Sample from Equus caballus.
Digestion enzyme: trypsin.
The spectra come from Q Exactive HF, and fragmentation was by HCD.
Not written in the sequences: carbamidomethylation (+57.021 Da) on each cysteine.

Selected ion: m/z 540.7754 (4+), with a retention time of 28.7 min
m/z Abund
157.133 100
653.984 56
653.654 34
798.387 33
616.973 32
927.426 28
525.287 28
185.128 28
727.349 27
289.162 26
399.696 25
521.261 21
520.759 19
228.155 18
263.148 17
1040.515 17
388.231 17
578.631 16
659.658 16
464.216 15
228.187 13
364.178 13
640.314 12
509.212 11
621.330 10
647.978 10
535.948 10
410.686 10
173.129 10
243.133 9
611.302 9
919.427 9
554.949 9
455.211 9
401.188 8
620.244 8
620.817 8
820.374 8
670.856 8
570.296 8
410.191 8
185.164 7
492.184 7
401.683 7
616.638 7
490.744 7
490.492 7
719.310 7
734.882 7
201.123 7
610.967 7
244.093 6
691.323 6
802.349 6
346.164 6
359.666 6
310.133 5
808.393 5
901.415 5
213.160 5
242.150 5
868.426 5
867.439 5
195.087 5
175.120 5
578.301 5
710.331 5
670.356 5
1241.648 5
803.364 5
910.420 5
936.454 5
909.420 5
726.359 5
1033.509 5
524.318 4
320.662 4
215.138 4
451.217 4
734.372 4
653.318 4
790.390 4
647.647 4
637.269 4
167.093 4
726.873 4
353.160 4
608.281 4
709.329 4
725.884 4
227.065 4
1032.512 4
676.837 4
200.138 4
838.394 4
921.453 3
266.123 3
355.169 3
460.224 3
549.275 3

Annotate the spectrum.
175.120 (y1); 289.162 (y3); 388.231 (y4); 525.287 (y5); 263.148 (y5++); 640.314 (y6); 320.662 (y6++); 727.349 (y7); 364.178 (y7++); 798.387 (y8); 399.696 (y8++); 927.426 (y9); 464.216 (y9++); 1040.515 (y10); 520.759 (y10++); 570.296 (y11++); 620.817 (y12++); 670.356 (y13++); 734.372 (y14++); 578.301 (y17+++); 616.638 (y18+++); 185.128 (b2); 936.454 (b18++); 709.329 (y7-H2O); 710.331 (y7-NH3); 355.169 (y7-H2O++); 909.420 (y9-H2O); 455.211 (y9-H2O++); 157.133 (a2); 167.093 (GH-CO internal); 173.129 (VT-CO internal); 185.164 (VL-CO internal); 195.087 (GH internal); 201.123 (VT internal); 213.160 (VL internal); 215.138 (LE-CO internal); 242.150 (LQ internal); 243.133 (LE internal); 244.093 (QD internal); 266.123 (HQ internal); 521.261 (y10++ 13C); 670.856 (y13++ 13C); 910.420 (y9-H2O 13C)

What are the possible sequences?
ALQDAGHQVTVLEASDHVGGR 0.99

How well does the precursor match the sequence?
The calculated value is m/z 540.7753, and the resulting error is +0.3 ppm.

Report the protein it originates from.
Amine oxidase (LOC100147151, F7CWC8), residues 75 to 95.

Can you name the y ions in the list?
y1, y3, y4, y5, y6, y7, y8, y9, y10, y11, y12, y13, y14, y17 and y18.